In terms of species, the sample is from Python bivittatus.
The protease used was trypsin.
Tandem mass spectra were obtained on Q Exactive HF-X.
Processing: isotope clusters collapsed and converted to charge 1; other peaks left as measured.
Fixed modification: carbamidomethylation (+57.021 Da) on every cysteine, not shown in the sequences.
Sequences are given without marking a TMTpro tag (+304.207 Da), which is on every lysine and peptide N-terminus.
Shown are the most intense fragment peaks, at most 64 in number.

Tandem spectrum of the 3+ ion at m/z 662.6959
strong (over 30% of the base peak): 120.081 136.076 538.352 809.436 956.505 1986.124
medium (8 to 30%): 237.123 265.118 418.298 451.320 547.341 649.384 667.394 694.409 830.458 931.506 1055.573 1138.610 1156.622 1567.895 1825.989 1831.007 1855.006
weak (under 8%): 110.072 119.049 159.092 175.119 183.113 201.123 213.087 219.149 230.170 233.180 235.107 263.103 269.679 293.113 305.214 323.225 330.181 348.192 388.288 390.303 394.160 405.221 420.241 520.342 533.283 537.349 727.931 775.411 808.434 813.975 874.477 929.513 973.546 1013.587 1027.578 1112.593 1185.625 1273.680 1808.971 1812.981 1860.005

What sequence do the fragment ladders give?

Converting the precursor at m/z 662.6959 (3+) to neutral mass gives 1985.066 Da.

y ladder, starting at 19.018 for water plus a proton, read from the C-terminus:
y1 451.320: +432.302 = K(+304.21)
y2 538.352: +87.032 = S
y3 667.394: +129.042 = E
y4 830.458: +163.064 = Y
y5 931.506: +101.048 = T
From the last y ion to the whole peptide (MH+): 1054.57 = an open gap

The b series goes from the N-terminus, and its starting value is a proton (1.007):
b1 418.298: +417.291 = L/I with the terminal +304.21
b2 547.341: +129.043 = E
b3 694.409: +147.068 = F
b4 809.436: +115.027 = D
b5 956.505: +147.069 = F
b6 1055.573: +99.068 = V
b7 1156.622: +101.049 = T

Peptide match LEFDFVTYESK; calc. mass 1985.064 Da. The mass differences alone cannot distinguish L from I.

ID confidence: 99%
Peak identities: {"y1": 451.320, "y2": 538.352, "y2²⁺": 269.679, "y3": 667.394, "y4": 830.458, "y5": 931.506, "b1": 418.298, "b2": 547.341, "b3": 694.409, "b4": 809.436, "b5": 956.505, "b6": 1055.573, "b7": 1156.622, "y2-H2O": 520.342, "y3-H2O": 649.384, "b7-H2O": 1138.610, "a1": 390.303, "a6": 1027.578, "int. VT-H2O": 183.113, "int. VT": 201.123, "int. FD-CO": 235.107, "int. TY-CO": 237.123, "int. FD": 263.103, "int. TY": 265.118, "int. YE": 293.113, "int. FVT-H2O": 330.181, "int. FVT": 348.192, "int. TYE": 394.160, "immonium F": 120.081, "immonium Y": 136.076, "cleaved tag": 305.214}